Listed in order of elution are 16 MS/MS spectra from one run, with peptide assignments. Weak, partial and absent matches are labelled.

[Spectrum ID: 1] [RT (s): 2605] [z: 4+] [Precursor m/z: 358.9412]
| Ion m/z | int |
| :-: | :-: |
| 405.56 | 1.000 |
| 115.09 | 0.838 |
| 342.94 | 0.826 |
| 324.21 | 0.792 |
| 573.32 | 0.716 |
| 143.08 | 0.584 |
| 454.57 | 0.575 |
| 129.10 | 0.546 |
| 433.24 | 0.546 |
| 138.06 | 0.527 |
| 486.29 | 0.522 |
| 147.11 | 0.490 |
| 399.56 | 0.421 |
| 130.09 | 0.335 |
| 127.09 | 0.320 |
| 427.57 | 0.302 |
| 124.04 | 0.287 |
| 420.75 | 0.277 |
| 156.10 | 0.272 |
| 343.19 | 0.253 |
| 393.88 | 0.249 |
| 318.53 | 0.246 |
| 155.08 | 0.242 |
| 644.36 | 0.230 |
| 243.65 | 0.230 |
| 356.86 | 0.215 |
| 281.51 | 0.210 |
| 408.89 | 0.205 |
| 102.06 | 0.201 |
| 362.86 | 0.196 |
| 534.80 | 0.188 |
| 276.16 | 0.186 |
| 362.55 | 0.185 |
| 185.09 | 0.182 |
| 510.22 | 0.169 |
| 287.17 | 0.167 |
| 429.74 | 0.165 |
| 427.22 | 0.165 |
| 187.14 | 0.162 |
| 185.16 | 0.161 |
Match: AM(+15.99)EDLGRANRRK (confidence 0.60)
Neutral mass: 1431.736 Da
Assignments:
102.06: immonium E
129.10: y1-H2O
130.09: y1-NH3
147.11: y1
155.08: b2-CH4SO
324.21: y8 3+
342.94: precursor-CH4SO 4+
343.19: precursor-CH4SO 4+ M+1
362.55: y9 3+
405.56: y10 3+
420.75: y7-NH3 2+
454.57: y11 3+
534.80: y9-NH3 2+

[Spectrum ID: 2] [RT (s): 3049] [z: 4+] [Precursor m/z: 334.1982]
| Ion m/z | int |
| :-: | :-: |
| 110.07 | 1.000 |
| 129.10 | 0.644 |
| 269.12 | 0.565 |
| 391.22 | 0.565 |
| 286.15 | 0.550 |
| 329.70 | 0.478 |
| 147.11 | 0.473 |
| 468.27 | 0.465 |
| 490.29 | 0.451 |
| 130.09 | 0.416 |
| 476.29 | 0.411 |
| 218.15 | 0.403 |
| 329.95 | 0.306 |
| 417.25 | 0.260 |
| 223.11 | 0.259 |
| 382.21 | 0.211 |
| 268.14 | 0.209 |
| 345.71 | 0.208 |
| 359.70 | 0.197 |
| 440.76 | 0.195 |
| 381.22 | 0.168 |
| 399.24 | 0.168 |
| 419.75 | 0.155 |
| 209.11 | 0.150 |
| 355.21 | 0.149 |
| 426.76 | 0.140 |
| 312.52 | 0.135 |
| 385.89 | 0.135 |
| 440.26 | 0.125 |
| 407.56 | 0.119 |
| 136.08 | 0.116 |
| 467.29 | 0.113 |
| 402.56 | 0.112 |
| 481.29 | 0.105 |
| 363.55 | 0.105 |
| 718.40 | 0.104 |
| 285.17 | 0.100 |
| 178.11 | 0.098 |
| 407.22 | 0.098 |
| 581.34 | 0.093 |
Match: ERIPERVVHAK (confidence 0.99)
Protein: Catalase (CAT, P04040)
Neutral mass: 1332.764 Da
Assignments:
110.07: immonium H
129.10: y1-H2O
130.09: y1-NH3
147.11: y1
178.11: y3 2+
209.11: internal HA
218.15: y2
268.14: b2-H2O
269.12: b2-NH3
286.15: b2
312.52: y8 3+
329.70: precursor-H2O 4+
329.95: precursor-H2O 4+ M+1
355.21: y3
381.22: b3-H2O
391.22: b6 2+
399.24: b3
419.75: y7 2+
440.76: b7 2+
468.27: y8 2+
490.29: b8 2+
581.34: internal PERVV
718.40: internal PERVVH

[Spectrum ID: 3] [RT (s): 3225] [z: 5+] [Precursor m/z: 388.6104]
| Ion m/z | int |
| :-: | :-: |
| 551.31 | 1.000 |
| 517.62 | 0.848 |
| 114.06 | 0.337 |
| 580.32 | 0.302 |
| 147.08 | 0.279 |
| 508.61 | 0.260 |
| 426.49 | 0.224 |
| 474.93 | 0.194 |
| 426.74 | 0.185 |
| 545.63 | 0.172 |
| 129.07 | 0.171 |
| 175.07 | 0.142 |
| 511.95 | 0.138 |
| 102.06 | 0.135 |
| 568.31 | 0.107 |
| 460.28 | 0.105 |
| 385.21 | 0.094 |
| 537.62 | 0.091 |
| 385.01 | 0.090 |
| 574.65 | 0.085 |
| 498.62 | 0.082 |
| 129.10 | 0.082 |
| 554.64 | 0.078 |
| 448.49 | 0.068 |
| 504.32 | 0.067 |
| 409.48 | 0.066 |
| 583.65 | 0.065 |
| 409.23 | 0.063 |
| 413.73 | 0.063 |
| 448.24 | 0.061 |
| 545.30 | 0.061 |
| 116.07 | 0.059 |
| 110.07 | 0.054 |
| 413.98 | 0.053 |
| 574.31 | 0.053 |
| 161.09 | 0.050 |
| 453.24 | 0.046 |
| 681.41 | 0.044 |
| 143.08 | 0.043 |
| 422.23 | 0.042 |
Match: (+42.01)-ASSTGDRSQAVRHGLRAK (confidence 0.90)
Protein: Alanine aminotransferase 1 (GPT, P24298)
Neutral mass: 1938.016 Da
Assignments:
110.07: immonium H
114.06: b1
129.10: y1-H2O
147.08: internal SS-CO
175.07: internal SS
385.01: precursor-H2O 5+
385.21: precursor-NH3 5+
460.28: y12 3+
498.62: y13 3+
504.32: y9 2+
517.62: y14 3+
551.31: y15 3+
580.32: y16 3+
681.41: y6

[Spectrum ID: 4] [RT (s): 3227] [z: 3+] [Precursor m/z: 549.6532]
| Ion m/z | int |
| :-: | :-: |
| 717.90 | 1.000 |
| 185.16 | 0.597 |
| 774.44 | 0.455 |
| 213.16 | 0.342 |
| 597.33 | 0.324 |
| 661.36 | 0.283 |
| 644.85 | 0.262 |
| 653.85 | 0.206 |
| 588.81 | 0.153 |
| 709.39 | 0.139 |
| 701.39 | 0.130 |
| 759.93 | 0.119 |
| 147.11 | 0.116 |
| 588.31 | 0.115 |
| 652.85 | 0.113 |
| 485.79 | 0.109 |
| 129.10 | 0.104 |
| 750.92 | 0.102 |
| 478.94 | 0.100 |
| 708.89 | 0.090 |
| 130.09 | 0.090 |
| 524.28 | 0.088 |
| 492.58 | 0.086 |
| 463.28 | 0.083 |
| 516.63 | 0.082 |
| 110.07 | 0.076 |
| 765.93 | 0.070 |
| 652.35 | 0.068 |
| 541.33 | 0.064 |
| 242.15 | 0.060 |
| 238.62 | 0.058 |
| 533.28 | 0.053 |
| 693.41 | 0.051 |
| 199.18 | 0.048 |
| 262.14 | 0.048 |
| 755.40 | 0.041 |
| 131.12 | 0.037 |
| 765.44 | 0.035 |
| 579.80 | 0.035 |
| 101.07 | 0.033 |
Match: VLIQPSNRRAIHDK (confidence 0.90)
Protein: Alpha-aminoadipic semialdehyde synthase, mitochondrial (AASS, Q9UDR5)
Neutral mass: 1645.938 Da
Assignments:
101.07: immonium Q
110.07: immonium H
129.10: y1-H2O
130.09: y1-NH3
147.11: y1
185.16: a2
213.16: b2
242.15: internal IQ
262.14: y2
478.94: y12 3+
516.63: y13 3+
588.81: y10-NH3 2+
597.33: y10 2+
652.35: y11-H2O 2+
652.85: y11-NH3 2+
661.36: y11 2+
693.41: b12 2+
708.89: y12-H2O 2+
709.39: y12-NH3 2+
717.90: y12 2+
750.92: b13 2+
765.44: y13-H2O 2+
765.93: y13-NH3 2+
774.44: y13 2+

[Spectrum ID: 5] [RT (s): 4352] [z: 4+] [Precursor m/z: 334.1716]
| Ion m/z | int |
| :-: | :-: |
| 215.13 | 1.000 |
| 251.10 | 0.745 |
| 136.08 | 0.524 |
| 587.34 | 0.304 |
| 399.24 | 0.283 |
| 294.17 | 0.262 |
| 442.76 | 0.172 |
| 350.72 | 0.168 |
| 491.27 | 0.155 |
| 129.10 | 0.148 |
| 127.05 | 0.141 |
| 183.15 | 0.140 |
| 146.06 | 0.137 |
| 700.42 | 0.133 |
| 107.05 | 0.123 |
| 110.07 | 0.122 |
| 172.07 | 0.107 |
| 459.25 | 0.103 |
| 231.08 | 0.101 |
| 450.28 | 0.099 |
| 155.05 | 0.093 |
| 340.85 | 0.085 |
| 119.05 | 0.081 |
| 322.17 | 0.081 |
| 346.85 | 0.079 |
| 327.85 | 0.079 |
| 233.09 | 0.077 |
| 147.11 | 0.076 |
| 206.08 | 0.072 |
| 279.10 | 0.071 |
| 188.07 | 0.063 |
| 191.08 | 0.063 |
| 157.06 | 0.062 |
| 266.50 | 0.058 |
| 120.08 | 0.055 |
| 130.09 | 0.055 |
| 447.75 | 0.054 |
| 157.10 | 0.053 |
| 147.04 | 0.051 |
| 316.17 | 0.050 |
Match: DYGNSPLHRFK (confidence 0.99)
Protein: Polypyrimidine tract-binding protein 1 (PTBP1, P26599)
Neutral mass: 1332.657 Da
Assignments:
110.07: immonium H
120.08: immonium F
129.10: y1-H2O
130.09: y1-NH3
136.08: immonium Y
147.11: y1
172.07: internal GN
251.10: a2
266.50: y6 3+
279.10: b2
294.17: y4 2+
350.72: y5 2+
399.24: y6 2+
442.76: y7 2+
450.28: y3
491.27: y8-NH3 2+
587.34: y4
700.42: y5

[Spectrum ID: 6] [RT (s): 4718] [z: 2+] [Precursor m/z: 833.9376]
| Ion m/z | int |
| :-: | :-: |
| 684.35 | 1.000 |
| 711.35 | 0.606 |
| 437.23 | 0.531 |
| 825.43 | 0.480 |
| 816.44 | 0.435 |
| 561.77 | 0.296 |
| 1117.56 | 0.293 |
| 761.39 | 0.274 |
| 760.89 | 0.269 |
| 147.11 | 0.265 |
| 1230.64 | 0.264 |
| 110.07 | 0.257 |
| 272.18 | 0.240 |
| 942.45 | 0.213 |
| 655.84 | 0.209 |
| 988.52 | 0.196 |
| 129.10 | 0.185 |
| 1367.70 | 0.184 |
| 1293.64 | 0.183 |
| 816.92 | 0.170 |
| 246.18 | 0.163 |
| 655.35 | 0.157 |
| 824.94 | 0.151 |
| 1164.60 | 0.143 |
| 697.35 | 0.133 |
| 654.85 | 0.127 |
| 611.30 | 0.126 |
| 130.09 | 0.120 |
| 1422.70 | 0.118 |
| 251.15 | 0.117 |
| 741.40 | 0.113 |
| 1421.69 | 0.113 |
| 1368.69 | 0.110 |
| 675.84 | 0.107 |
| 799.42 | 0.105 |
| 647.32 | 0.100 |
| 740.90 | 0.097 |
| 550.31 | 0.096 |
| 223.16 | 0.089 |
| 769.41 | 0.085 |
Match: WIHIEGRNASEQVK (confidence 0.99)
Protein: Ketohexokinase (KHK, P50053)
Neutral mass: 1665.861 Da
Assignments:
110.07: immonium H
129.10: y1-H2O
130.09: y1-NH3
147.11: y1
223.16: internal IH-CO
246.18: y2
251.15: internal IH
272.18: a2
437.23: b3
550.31: b4
647.32: b11 2+
675.84: y12-NH3 2+
684.35: y12 2+
711.35: b12 2+
740.90: y13 2+
760.89: b13 2+
761.39: b13 2+ M+1
824.94: precursor-H2O 2+
825.43: precursor-NH3 2+
988.52: y9
1117.56: y10
1164.60: b10
1230.64: y11
1293.64: b11
1367.70: y12
1421.69: b12

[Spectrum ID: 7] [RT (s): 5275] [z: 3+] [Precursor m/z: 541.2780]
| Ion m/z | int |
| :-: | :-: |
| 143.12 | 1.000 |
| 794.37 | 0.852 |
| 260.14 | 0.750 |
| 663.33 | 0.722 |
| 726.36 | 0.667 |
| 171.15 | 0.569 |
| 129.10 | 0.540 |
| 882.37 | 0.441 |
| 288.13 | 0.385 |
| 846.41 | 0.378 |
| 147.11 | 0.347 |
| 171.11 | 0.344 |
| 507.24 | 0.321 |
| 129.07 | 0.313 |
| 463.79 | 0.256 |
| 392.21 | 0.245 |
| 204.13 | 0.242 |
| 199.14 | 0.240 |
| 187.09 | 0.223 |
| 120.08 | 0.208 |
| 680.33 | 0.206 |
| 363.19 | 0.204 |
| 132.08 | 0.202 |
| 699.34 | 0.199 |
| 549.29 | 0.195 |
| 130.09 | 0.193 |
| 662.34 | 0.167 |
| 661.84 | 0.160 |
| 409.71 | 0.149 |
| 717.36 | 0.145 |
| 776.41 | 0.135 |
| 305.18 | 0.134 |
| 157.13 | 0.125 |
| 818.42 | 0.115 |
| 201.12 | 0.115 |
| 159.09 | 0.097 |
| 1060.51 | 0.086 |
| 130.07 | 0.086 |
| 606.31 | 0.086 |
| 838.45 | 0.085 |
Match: AVEQRDFIGVDSTGK (confidence 0.99)
Protein: Translation initiation factor eIF2B subunit gamma (EIF2B3, Q9NR50)
Neutral mass: 1620.812 Da
Assignments:
120.08: immonium F
129.10: y1-H2O
130.09: y1-NH3
143.12: a2
147.11: y1
171.11: b2
204.13: y2
305.18: y3
392.21: y4
507.24: y5
549.29: b10-H2O 2+
606.31: y6
661.84: y12 2+
662.34: y12 2+ M+1
663.33: y7
699.34: b6
717.36: y13-H2O 2+
726.36: y13 2+
818.42: a7
846.41: b7

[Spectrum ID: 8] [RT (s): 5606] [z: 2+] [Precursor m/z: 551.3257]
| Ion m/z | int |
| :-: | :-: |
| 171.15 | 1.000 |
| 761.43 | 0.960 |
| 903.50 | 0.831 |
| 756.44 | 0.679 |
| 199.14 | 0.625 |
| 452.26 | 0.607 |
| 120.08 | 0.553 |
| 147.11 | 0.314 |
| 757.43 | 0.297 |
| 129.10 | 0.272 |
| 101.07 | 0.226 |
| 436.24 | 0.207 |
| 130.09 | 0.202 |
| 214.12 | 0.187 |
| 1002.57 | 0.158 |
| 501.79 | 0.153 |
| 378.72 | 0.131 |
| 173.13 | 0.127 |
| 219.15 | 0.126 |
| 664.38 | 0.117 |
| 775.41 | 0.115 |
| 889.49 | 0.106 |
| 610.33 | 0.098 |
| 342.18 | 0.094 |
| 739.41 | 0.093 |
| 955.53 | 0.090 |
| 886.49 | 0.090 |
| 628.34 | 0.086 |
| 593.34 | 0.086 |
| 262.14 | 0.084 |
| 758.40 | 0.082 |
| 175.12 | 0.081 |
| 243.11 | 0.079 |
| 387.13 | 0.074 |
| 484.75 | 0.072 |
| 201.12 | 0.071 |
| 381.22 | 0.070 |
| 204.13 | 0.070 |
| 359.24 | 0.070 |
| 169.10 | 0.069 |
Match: VVFPRLQDK (confidence 0.99)
Protein: FGGY carbohydrate kinase domain-containing protein (FGGY, Q96C11)
Neutral mass: 1100.637 Da
Assignments:
101.07: immonium Q
120.08: immonium F
129.10: y1-H2O
130.09: y1-NH3
147.11: y1
171.15: a2
199.14: b2
262.14: y2
378.72: y6 2+
452.26: y7 2+
501.79: y8 2+
610.33: internal PRLQD
739.41: y6-NH3
756.44: y6
886.49: y7-NH3
903.50: y7
955.53: b8
1002.57: y8

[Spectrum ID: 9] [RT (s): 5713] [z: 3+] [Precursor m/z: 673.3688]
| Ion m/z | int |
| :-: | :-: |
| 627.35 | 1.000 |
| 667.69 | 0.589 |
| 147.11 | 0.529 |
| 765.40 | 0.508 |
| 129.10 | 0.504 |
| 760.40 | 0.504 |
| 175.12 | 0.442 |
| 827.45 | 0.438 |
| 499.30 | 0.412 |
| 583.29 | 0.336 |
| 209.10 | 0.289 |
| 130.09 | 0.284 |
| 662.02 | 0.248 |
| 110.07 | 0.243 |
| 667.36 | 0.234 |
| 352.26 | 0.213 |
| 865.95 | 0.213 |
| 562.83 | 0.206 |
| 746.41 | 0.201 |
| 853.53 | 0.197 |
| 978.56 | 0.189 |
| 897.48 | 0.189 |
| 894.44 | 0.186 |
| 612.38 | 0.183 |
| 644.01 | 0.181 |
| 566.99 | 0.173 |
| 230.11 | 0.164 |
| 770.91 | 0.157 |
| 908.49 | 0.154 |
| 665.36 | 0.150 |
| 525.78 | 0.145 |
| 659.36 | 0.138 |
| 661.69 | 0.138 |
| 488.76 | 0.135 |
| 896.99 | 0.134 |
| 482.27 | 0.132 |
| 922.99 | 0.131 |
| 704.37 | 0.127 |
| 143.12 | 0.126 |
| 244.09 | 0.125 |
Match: AHRLSAEERDQLLPNLR (confidence 0.99)
Protein: Pterin-4-alpha-carbinolamine dehydratase (PCBD1, P61457)
Neutral mass: 2017.085 Da
Assignments:
110.07: immonium H
175.12: y1
209.10: b2
244.09: internal DQ
482.27: y4-NH3
499.30: y4
525.78: b9 2+
562.83: y9 2+
583.29: b10 2+
612.38: y5
627.35: y10 2+
667.36: precursor-H2O 3+
667.69: precursor-NH3 3+
760.40: b13 2+
765.40: b7
770.91: y13 2+
827.45: y14 2+
853.53: y7
865.95: b15 2+
894.44: b8
896.99: y15-NH3 2+

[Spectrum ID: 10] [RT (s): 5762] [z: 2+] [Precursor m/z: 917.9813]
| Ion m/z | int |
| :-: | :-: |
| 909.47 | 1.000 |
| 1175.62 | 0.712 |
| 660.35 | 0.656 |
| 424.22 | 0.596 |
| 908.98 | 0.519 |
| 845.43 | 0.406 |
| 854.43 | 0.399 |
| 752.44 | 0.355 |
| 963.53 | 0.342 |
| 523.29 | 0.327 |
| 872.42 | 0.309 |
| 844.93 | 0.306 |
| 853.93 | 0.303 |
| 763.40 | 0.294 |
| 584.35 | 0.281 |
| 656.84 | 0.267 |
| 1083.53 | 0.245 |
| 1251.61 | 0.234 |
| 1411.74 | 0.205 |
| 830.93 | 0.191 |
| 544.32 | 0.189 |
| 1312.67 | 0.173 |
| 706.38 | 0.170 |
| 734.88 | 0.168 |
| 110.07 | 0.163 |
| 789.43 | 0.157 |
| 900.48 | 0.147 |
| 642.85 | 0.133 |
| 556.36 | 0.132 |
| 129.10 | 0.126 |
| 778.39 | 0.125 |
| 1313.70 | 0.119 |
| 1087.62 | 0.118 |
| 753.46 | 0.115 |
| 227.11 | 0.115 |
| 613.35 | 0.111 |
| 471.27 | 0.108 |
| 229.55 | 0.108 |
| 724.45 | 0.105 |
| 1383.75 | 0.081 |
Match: SRINLPAPNPDHVGGYK (confidence 0.99)
Protein: Electrogenic aspartate/glutamate antiporter SLC25A13, mitochondrial (SLC25A13, Q9UJS0)
Neutral mass: 1833.948 Da
Assignments:
110.07: immonium H
129.10: y1-H2O
227.11: b2-NH3
424.22: y4
471.27: b4
523.29: y5
556.36: a5
584.35: b5
656.84: b12 2+
660.35: y6
706.38: b13 2+
724.45: a7
734.88: b14 2+
752.44: b7
763.40: b15 2+
844.93: b16 2+
845.43: b16 2+ M+1
872.42: y8
908.98: precursor-H2O 2+
909.47: precursor-NH3 2+
963.53: b9
1083.53: y10
1175.62: b11
1251.61: y12
1312.67: b12
1383.75: a13
1411.74: b13

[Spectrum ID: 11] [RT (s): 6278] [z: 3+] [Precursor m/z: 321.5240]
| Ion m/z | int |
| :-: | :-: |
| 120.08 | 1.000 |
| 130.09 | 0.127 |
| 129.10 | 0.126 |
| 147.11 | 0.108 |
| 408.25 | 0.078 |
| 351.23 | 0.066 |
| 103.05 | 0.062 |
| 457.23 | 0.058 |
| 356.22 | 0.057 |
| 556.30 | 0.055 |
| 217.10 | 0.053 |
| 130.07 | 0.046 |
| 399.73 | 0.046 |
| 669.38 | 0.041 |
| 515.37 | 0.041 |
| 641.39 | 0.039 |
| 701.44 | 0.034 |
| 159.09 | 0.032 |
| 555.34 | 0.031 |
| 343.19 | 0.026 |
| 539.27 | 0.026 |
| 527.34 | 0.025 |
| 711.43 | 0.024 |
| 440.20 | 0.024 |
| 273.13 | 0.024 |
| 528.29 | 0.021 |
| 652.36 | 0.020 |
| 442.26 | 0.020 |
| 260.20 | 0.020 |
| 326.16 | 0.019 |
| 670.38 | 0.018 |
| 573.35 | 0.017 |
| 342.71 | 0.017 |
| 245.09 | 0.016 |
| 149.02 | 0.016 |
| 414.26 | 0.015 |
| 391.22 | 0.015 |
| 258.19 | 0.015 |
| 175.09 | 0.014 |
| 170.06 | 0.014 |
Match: FNWRVIK (confidence 0.99)
Protein: Glutathione reductase, mitochondrial (GSR, P00390)
Neutral mass: 961.550 Da
Assignments:
120.08: immonium F
129.10: y1-H2O
130.09: y1-NH3
147.11: y1
159.09: immonium W
245.09: b2-NH3
258.19: y4 2+
260.20: y2
342.71: y5-NH3 2+
343.19: b5-H2O 2+
351.23: y5 2+
399.73: y6-NH3 2+
408.25: y6 2+
442.26: internal WRV
457.23: internal NWR
515.37: y4
555.34: internal WRVI
556.30: internal NWRV
701.44: y5

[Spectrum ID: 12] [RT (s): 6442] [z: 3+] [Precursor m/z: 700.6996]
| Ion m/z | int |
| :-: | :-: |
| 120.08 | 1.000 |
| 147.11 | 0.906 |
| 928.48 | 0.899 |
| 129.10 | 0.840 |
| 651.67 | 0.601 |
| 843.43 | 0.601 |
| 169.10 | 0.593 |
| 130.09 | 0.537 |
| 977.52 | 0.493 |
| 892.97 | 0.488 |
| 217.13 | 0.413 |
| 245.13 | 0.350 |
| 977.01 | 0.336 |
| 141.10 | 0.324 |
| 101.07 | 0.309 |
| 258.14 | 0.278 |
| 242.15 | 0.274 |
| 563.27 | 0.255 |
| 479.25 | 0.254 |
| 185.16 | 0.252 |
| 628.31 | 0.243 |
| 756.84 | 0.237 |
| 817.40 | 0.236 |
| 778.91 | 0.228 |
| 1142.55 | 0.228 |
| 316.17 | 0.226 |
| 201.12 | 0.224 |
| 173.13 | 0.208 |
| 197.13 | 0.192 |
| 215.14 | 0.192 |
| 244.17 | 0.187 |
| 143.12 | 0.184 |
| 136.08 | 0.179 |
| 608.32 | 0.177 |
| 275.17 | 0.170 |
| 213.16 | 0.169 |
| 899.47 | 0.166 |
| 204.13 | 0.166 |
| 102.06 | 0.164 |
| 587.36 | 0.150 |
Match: FPAVETRNNN(+0.98)QQLAQLQK (confidence 0.25); else FPAVETRNNNQ(+0.98)QLAQLQK (confidence 0.15); else FPAVETRNN(+0.98)NQQLAQLQK (confidence 0.15); else FPAVETRN(+0.98)NNQQLAQLQK (confidence 0.15)
Neutral mass: 2099.077 Da
Assignments (first sequence):
101.07: immonium Q
102.06: immonium E
120.08: immonium F
129.10: y1-H2O
130.09: y1-NH3
141.10: internal PA-CO
147.11: y1
169.10: internal PA
217.13: a2
242.15: internal QL
245.13: b2
258.14: y2-NH3
275.17: y2
316.17: b3
587.36: y5
651.67: y17 3+
778.91: y13 2+
843.43: y14 2+
892.97: y15 2+
928.48: y16 2+
977.01: y17 2+
977.52: y17 2+ M+1

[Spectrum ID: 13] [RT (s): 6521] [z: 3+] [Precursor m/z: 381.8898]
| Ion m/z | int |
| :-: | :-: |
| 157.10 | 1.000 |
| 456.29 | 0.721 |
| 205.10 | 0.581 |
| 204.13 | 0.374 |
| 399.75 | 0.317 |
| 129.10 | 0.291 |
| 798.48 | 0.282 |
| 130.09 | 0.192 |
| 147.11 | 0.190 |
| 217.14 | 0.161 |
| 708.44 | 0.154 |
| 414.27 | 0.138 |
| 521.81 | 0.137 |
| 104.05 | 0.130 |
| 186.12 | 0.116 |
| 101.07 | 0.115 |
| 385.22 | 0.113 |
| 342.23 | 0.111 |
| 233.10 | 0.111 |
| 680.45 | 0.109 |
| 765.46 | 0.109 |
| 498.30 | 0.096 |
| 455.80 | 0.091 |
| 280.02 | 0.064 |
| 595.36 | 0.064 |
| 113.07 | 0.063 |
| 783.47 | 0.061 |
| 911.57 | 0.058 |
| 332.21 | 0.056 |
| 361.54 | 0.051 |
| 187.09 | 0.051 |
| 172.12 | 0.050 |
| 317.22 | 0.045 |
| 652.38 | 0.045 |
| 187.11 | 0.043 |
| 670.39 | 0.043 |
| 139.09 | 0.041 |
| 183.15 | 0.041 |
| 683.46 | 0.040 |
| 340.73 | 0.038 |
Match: TMLN(+0.98)RIPLGK (confidence 0.99)
Protein: L-xylulose reductase (DCXR, Q7Z4W1)
Neutral mass: 1142.648 Da
Assignments:
104.05: immonium M
129.10: y1-H2O
130.09: y1-NH3
147.11: y1
186.12: y2-H2O
187.11: y2-NH3
204.13: y2
205.10: a2
233.10: b2
317.22: y3
342.23: y6 2+
385.22: internal LN(+0.98)R
399.75: y7 2+
414.27: y4
456.29: y8 2+
498.30: internal LN(+0.98)RI
521.81: y9 2+
683.46: y6
798.48: y7
911.57: y8

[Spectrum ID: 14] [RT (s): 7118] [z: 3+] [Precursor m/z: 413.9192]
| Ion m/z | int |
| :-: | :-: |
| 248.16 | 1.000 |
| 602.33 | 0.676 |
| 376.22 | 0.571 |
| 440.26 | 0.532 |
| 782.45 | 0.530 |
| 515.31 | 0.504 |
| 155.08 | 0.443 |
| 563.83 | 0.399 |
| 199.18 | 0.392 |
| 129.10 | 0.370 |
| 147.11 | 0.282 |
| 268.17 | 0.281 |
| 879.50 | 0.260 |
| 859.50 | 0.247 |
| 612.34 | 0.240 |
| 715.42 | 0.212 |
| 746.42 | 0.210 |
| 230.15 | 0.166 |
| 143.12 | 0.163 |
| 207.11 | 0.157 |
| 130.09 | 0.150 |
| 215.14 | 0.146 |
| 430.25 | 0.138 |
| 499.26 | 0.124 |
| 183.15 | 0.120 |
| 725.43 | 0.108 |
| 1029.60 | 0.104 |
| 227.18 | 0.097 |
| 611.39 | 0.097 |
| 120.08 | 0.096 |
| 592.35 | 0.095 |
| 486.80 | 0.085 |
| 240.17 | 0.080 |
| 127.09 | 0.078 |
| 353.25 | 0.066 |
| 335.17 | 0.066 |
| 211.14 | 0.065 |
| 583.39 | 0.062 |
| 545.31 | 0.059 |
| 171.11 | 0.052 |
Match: LPGIIGRIGDTK (confidence 0.99)
Protein: Histamine N-methyltransferase (HNMT, P50135)
Neutral mass: 1238.736 Da
Assignments:
127.09: internal PG-CO
129.10: y1-H2O
130.09: y1-NH3
143.12: internal GI-CO
147.11: y1
155.08: internal PG
171.11: internal GI
183.15: a2
199.18: internal II-CO
211.14: b2
227.18: internal II
230.15: y2-H2O
240.17: a3
248.16: y2
268.17: b3
376.22: y11 3+
430.25: y8 2+
486.80: y9 2+
515.31: y10 2+
563.83: y11 2+
746.42: y7
859.50: y8
1029.60: y10

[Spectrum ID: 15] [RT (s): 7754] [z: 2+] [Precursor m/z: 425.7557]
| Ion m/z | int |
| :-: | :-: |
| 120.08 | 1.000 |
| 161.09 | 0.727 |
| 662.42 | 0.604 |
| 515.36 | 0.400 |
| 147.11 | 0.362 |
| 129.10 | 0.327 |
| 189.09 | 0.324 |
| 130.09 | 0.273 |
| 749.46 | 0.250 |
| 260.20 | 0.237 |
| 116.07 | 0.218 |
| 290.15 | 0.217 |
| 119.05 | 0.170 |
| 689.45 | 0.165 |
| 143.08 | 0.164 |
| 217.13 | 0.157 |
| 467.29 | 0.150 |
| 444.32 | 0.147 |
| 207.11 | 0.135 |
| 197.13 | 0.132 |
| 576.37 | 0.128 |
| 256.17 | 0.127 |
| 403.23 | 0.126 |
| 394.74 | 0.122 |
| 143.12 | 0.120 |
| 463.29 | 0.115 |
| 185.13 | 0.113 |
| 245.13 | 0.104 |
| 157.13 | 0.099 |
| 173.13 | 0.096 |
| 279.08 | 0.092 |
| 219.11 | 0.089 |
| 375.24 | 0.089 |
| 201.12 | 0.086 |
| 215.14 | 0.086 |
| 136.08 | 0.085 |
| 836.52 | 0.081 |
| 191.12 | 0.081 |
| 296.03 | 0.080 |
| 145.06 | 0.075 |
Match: TSFAALLK (confidence 0.99)
Protein: Ankyrin repeat domain-containing protein SOWAHB (SOWAHB, A6NEL2)
Neutral mass: 849.497 Da
Assignments:
120.08: immonium F
129.10: y1-H2O
130.09: y1-NH3
143.08: internal AA
147.11: y1
157.13: internal AL-CO
161.09: a2
185.13: internal AL
189.09: b2
191.12: internal FA-CO
219.11: internal FA
256.17: internal AAL
260.20: y2
290.15: internal FAA
403.23: internal FAAL
444.32: y4
515.36: y5
662.42: y6
749.46: y7

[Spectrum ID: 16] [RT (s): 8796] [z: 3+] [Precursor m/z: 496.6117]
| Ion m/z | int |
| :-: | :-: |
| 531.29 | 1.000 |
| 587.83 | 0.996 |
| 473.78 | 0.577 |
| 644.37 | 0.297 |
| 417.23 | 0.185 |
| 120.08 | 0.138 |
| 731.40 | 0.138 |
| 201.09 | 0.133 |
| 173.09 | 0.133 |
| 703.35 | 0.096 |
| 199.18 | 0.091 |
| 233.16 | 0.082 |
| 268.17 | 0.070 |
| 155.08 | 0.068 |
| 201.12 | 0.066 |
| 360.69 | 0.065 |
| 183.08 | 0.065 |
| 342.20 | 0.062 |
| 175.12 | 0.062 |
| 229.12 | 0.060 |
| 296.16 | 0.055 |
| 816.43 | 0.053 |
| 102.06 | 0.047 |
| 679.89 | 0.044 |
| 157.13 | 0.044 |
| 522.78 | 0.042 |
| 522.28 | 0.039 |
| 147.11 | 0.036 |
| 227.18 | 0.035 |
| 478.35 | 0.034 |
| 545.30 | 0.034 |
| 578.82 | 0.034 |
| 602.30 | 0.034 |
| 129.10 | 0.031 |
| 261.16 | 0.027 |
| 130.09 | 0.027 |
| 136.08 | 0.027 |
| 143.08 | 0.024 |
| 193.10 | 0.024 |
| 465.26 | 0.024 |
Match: EAILDIITSRSNR (confidence 0.99)
Protein: Annexin A6 (ANXA6, P08133)
Neutral mass: 1486.813 Da
Assignments:
102.06: a1
173.09: a2
175.12: y1
183.08: b2-H2O
199.18: internal IL-CO
201.09: b2
201.12: internal LD-CO
227.18: internal IL
229.12: internal LD
296.16: b3-H2O
342.20: internal ILD
360.69: y6 2+
417.23: y7 2+
465.26: y8-NH3 2+
473.78: y8 2+
522.28: y9-H2O 2+
522.78: y9-NH3 2+
531.29: y9 2+
578.82: y10-H2O 2+
587.83: y10 2+
602.30: y5-NH3
644.37: y11 2+
679.89: y12 2+
703.35: y6-NH3
816.43: y7-NH3

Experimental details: The sample material stems from Homo sapiens. Experimental condition: method: Q Exactive, LC-MS/MS. The proteins underwent trypsin digestion. Frag. method: HCD.